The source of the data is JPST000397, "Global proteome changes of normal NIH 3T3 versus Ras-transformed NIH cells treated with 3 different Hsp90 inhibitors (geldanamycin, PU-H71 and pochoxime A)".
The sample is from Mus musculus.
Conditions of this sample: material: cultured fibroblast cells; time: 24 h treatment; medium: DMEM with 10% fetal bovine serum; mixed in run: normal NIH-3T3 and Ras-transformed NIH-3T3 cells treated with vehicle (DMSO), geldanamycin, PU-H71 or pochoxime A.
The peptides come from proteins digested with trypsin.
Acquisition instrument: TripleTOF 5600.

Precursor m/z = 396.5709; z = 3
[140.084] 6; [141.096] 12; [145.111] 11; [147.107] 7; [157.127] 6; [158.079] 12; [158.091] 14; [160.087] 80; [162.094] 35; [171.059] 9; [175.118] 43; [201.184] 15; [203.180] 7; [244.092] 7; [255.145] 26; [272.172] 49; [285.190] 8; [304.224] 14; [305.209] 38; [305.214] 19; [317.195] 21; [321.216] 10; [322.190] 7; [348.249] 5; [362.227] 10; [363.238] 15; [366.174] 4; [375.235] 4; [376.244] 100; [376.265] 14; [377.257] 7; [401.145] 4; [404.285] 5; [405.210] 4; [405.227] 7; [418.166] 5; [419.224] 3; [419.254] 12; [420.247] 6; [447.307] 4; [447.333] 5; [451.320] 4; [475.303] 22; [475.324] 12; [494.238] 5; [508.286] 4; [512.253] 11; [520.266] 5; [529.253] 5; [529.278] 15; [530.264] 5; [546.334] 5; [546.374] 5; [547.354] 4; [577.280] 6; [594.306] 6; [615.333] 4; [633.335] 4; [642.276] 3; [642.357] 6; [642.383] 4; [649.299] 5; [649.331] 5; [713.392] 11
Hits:
1. [+304.2054]-AVALQEPR, probability 0.99
Monoisotopic mass: 1186.6977 Da
Mass error: -5.7 ppm
Matched intensity: 38%
From protein: La-related protein 4 (Larp4, Q8BWW4)
Location: 603-610
Taxon: Mus musculus
Residues whose order the peaks leave open: Q5-E6
Fragment assignments: 158.091 is y1-NH3+; 175.118 is y1+; 255.145 is y2-NH3+; 272.172 is y2+; 305.214 is cleaved tag; 348.249 is a1+; 376.244 is b1+; 475.324 is b2+; 512.253 is y4-NH3+; 529.278 is y4+; 642.357 is y5+; 713.392 is y6+